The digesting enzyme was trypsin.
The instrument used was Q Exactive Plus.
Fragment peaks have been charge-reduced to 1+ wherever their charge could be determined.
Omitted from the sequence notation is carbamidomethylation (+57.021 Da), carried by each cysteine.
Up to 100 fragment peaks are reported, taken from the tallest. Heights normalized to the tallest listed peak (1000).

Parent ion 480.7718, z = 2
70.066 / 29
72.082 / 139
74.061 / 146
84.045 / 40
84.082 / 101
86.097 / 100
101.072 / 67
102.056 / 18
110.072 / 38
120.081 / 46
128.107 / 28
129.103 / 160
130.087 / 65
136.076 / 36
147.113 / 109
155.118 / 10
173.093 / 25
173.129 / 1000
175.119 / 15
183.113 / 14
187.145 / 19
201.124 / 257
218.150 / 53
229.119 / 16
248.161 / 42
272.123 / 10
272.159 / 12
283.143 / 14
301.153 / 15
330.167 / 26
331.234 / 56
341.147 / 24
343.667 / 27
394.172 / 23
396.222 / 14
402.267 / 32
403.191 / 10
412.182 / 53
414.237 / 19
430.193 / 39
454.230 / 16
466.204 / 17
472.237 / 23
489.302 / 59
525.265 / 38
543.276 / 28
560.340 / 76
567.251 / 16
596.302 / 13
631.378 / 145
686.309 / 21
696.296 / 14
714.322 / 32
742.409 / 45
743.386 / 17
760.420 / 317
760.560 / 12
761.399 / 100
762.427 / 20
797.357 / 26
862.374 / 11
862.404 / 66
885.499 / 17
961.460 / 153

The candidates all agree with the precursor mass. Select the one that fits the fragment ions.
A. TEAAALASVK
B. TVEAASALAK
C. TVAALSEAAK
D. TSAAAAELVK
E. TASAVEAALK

B - TVEAASALAK. Number of matched b and y ions: 1 for A, 12 for B, 6 for C, 1 for D and 4 for E.

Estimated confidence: 99%
Annotated peaks:
immonium V 72.082
a1 74.061
immonium E-H2O 84.045
immonium K-NH3 84.082
immonium L/I 86.097
immonium E 102.056
y1-H2O 129.103
y1-NH3 130.087
y1 147.113
a2 173.129
b2-H2O 183.113
b2 201.124
y2 218.150
int(VE) 229.119
int(EAA) 272.123
y6-NH3^2 272.159
int(AASA) 301.153
b3 330.167
y3 331.234
y4 402.267
b5-H2O 454.230
b5 472.237
y5 489.302
y6 560.340
y7 631.378
y8-H2O 742.409
b8 743.386
y8 760.420